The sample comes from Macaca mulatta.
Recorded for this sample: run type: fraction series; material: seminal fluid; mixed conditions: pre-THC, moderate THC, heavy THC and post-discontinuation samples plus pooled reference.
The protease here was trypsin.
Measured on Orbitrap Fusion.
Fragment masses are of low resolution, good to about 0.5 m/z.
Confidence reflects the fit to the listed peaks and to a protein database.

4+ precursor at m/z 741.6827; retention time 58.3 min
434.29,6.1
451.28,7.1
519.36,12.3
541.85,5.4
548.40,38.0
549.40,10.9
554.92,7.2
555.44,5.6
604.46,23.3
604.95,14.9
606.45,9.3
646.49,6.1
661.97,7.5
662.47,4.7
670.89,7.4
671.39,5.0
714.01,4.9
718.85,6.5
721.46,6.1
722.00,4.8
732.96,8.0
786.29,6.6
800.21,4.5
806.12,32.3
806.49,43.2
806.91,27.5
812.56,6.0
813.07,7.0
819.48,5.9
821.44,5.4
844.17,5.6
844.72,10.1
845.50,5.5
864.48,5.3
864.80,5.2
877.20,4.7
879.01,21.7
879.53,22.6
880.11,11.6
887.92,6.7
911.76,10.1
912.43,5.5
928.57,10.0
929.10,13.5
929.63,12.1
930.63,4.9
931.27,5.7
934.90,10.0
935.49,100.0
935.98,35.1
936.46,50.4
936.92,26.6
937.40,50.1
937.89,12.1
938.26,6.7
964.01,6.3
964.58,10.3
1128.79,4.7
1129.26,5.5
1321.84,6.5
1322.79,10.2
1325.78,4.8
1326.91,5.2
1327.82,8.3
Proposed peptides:
1) [TMTpro]-ESK[TMTpro]EEETSIDVAGK[TMTpro]PK[TMTpro] (confidence 99%)
Molecular formula: C105[13C]28H223N23[15N]8O42; Error: +1.6 ppm; Bonds covered: 8 of 15; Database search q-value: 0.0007; From protein: Monocarboxylate transporter 1 (SLC16A1, G7MII6); Organism: Macaca mulatta; Measured neutral mass: 2962.702 Da; Order taken from the database: E1-E5, E6-T7, S8-I9, G13-K14
Fragment annotation: b3-H2O 935.49 | b14+++ 806.49 | y2 548.40 | y6++ 604.46 | b10++ 879.01 | y4++ 519.36 | y2 isotope 549.40 | y7 1322.79 | b11++ 928.57 | b5++ 606.45 | y5++ 554.92 | y1 451.28 | b12++ 964.01 | b7++ 721.46 | b9++ 821.44 | y11++ 877.20